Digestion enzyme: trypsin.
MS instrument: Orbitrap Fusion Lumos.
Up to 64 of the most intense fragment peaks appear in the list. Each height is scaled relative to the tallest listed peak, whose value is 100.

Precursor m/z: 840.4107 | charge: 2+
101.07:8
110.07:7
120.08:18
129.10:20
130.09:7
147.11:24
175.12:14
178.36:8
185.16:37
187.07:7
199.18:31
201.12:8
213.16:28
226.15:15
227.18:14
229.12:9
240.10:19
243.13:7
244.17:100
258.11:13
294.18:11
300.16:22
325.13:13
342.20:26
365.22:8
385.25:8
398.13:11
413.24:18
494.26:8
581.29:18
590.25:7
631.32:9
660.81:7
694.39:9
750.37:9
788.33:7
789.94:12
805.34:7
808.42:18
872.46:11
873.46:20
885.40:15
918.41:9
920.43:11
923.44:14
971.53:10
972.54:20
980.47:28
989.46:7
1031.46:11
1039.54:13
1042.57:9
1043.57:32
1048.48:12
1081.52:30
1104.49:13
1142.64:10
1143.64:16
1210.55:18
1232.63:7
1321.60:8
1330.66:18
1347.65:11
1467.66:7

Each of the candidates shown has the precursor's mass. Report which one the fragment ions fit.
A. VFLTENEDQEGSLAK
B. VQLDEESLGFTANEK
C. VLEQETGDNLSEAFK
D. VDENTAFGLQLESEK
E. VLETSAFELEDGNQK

C fits best. In terms of matched b and y ions, the counts are 2 for A, 1 for B, 14 for C, 1 for D and 4 for E.

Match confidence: 0.99
Peaks accounted for: 101.07 -> Imm-Q; 120.08 -> Imm-F; 129.10 -> y1-H2O; 130.09 -> y1-NH3; 147.11 -> y1; 185.16 -> a2; 213.16 -> b2; 294.18 -> y2; 342.20 -> b3; 365.22 -> y3; 494.26 -> y4; 581.29 -> y5; 660.81 -> y12-H2O^2+; 694.39 -> y6; 808.42 -> y7; 923.44 -> y8; 980.47 -> y9; 1081.52 -> y10; 1210.55 -> y11; 1321.60 -> y12-NH3; 1467.66 -> y13
Looks chimeric with: FSDGEVAVQINENVR [z=2] - 175.12 -> y1; 631.32 -> y5; 872.46 -> y7; 971.53 -> y8; 1042.57 -> y9